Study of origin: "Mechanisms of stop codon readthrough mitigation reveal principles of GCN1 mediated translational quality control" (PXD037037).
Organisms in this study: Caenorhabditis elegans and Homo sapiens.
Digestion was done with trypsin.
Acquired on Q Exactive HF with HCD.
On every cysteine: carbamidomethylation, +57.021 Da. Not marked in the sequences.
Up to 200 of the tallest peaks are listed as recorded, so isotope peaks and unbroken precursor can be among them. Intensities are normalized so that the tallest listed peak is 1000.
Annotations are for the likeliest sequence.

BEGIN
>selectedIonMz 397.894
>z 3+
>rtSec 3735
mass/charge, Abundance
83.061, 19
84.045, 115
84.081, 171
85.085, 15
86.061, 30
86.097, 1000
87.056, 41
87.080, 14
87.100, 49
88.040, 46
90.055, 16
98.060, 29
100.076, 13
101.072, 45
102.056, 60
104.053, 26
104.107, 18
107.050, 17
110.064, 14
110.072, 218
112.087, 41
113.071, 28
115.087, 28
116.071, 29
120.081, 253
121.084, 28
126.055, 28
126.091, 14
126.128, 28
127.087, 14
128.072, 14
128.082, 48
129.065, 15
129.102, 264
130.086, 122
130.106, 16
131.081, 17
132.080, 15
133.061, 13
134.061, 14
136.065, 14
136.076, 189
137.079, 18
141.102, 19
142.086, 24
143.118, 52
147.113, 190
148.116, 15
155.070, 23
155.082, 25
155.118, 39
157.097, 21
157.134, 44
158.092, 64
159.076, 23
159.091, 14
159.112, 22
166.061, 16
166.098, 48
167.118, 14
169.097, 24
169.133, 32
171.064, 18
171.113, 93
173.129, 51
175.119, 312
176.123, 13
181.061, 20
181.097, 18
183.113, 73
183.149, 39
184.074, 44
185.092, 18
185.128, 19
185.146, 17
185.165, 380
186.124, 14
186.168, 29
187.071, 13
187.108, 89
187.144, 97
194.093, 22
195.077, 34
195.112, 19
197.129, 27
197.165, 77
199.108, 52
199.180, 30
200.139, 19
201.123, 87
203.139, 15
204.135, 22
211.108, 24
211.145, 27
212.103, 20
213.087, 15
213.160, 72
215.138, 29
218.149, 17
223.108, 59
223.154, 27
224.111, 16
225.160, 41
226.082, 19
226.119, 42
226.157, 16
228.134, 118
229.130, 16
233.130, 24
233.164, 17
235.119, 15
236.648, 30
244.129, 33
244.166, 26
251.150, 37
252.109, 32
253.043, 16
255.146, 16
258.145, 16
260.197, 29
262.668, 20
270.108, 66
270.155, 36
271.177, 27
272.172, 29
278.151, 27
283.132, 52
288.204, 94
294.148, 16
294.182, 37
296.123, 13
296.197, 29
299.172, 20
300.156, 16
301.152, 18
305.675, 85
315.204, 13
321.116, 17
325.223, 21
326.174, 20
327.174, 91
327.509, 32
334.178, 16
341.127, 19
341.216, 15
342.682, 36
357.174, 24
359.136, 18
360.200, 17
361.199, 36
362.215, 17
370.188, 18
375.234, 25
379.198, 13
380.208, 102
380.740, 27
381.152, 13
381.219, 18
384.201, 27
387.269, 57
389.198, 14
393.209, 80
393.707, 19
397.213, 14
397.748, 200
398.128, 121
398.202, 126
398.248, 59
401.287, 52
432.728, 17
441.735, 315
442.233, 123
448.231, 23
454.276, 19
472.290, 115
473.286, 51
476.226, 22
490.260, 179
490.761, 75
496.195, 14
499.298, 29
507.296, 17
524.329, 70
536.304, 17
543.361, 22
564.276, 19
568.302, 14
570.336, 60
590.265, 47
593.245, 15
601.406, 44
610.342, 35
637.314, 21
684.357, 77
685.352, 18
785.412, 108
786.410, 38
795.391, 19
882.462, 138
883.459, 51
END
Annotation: 86.097 (Imm-L/I); 87.100 (Imm-L/I isotope); 110.072 (Imm-H); 112.087 (Imm-R-NH3); 158.092 (y(1)-NH3); 167.118 (PP-CO internal); 169.133 (VP-CO internal); 171.113 (PT-CO internal); 175.119 (y(1)); 176.123 (y(1) isotope); 181.097 (PT-H2O internal); 185.165 (a(2)); 186.168 (a(2) isotope); 195.112 (PP internal); 197.129 (VP internal); 199.108 (PT internal); 213.160 (b(2)); 262.668 (y(4)++); 271.177 (y(2)-NH3); 288.204 (y(2)); 294.182 (VPP internal); 327.174 (y(8)+++); 327.509 (y(8)+++ isotope); 334.178 (y(5)-NH3++); 341.127 (PTC-H2O internal); 342.682 (y(5)++); 359.136 (PTC internal); 360.200 (y(9)+++); 384.201 (y(6)-H2O++); 387.269 (y(3)); 393.209 (y(6)++); 393.707 (y(6)++ isotope); 432.728 (y(7)-H2O++); 441.735 (y(7)++); 442.233 (y(7)++ isotope); 490.260 (y(8)++); 490.761 (y(8)++ isotope); 496.195 (PTCH internal); 507.296 (y(4)-NH3); 524.329 (y(4)); 684.357 (y(5)); 785.412 (y(6)); 786.410 (y(6) isotope); 882.462 (y(7)); 883.459 (y(7) isotope)
Call: LVPPTCHVLR (99%)
PTMs: only the fixed ones; Cleavages seen: 9 of 9; Source protein: Calcium-transporting ATPase (pmr-1, G5EDU1); Location: 195-204; Measured neutral mass: 1190.660 Da